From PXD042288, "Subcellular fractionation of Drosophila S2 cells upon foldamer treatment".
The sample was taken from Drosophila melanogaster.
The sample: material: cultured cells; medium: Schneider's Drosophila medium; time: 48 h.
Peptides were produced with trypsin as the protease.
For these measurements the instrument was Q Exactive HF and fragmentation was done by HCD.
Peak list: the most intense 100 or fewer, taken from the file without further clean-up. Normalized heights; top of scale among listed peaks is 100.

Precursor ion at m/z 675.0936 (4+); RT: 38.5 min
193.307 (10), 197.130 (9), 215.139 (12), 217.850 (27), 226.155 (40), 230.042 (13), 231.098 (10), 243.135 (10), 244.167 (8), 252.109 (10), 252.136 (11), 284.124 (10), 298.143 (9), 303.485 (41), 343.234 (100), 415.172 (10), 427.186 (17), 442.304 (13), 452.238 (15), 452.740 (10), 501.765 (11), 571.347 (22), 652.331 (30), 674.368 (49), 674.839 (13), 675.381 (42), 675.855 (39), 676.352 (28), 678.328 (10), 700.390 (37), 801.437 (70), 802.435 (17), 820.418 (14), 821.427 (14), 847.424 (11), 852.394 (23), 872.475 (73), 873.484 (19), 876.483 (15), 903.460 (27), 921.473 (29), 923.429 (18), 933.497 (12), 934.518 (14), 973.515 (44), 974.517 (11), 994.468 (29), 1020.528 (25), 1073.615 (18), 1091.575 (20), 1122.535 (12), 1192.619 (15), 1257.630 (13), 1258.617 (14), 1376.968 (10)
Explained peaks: 343.234 is y3 +PVK; 442.304 is y4 +V; 571.347 is y5 +E; 700.390 is y6 +E; 801.437 is y7 +T; 872.475 is y8 +A; 973.515 is y9 +T; 226.155 is b2 +PK; 652.331 is b6; 820.418 is b8 +PA; 921.473 is b9 +T; 1020.528 is b10 +V; 1192.619 is b12 +TA; 1257.630 is y12-H2O; 1258.617 is y12-NH3; 903.460 is b9-H2O; 452.238 is b9-H2O++; 501.765 is b10-H2O++; 197.130 is int(VP); 231.098 is int(TE); 298.143 is int(PAE); 452.740 is b9-H2O++ iso1; 802.435 is y7 iso1; 821.427 is b8 iso1; 873.484 is y8 iso1; 974.517 is y9 iso1
Best candidate: PKPAEEPATVTATESNTTATEEVPVK
Assignment confidence: almost certain
Calculated monoisotopic mass: 2696.3392 Da
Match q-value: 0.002
Observed mass: 2696.345 Da
Order not fixed by the main ion series: P1-K2, P3-E6, P7-A8, T11-A12, T13-T17, P24-K26